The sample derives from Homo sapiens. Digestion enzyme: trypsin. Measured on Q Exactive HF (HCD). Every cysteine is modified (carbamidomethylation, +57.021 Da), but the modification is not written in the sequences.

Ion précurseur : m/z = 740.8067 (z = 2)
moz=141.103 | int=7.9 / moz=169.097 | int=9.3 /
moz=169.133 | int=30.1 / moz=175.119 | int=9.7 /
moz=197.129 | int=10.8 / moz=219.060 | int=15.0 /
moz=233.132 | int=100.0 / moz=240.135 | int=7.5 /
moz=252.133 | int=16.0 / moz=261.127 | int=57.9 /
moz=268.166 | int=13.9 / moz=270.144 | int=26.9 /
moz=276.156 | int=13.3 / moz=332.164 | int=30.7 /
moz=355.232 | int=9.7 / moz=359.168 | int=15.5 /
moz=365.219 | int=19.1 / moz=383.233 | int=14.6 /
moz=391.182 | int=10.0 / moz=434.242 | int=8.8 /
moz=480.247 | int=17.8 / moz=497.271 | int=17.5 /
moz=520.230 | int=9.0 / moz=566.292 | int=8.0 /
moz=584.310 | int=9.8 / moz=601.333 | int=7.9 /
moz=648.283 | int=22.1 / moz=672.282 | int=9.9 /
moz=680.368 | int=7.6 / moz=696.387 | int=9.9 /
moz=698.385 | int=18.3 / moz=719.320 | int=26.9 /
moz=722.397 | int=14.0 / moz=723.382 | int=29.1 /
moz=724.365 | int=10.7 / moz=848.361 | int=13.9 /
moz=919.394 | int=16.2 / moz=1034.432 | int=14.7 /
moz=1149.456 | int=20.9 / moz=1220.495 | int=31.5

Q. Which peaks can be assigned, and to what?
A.
| m/z | ion |
|---|---|
| 276.156 | y2 +EK |
| 391.182 | y3 +D |
| 520.230 | y4 +E |
| 648.283 | y6 +GA |
| 719.320 | y7 +A |
| 848.361 | y8 +E |
| 919.394 | y9 +A |
| 1034.432 | y10 +D |
| 1149.456 | y11 +D |
| 1220.495 | y12 +A |
| 261.127 | b2 +M[Oxidation]L |
| 332.164 | b3 +A |
| 197.129 | b2-64 |
| 268.166 | b3-64 |
| 233.132 | a2 |

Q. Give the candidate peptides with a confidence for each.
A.
* M[Oxidation]LADDAEAGAEDEK [99%]

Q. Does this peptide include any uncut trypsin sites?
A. Zero missed sites.